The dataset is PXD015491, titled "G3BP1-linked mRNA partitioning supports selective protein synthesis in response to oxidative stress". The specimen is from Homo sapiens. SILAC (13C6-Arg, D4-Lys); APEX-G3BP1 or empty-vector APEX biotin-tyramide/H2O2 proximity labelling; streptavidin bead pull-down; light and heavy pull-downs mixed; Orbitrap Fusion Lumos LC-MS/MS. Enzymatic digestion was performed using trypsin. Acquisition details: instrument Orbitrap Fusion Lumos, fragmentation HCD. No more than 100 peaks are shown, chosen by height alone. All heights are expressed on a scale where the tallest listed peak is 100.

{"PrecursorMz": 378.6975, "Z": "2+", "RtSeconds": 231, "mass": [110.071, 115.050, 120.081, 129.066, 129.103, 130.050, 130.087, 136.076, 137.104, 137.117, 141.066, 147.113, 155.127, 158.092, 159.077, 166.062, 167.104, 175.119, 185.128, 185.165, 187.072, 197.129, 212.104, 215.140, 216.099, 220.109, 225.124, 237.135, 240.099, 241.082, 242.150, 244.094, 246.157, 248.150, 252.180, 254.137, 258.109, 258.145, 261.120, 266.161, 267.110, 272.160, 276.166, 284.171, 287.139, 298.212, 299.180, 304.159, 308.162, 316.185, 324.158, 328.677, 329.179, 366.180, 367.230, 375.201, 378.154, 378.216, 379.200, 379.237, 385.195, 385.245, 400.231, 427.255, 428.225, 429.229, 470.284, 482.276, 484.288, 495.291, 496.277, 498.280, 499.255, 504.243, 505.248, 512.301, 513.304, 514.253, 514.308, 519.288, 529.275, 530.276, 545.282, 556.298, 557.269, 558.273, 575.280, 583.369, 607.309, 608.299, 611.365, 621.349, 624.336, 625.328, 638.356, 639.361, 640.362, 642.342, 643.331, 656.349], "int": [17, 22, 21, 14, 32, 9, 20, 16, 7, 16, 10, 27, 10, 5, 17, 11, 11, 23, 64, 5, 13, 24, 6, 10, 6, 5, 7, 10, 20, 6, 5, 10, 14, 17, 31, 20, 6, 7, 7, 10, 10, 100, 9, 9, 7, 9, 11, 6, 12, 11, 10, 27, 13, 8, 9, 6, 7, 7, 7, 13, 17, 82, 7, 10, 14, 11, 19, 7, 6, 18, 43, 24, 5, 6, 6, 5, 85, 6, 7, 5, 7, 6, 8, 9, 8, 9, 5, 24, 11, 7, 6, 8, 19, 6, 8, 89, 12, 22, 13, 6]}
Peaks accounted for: 185.128 = y1 | 272.160 = y2 | 385.245 = y3 | 513.304 = y4 | 642.342 = y5 | 115.050 = b2 | 244.094 = b3 | 367.230 = y3-H2O | 495.291 = y4-H2O | 496.277 = y4-NH3 | 248.150 = y4-H2O(2+) | 624.336 = y5-H2O | 216.099 = a3 | 514.308 = y4 iso1
Leading candidate: GGEQISR(+10.01), probability 98%
Precursor mass error: +0.4 ppm; Explained intensity: 32%; Measured neutral mass: 755.380 Da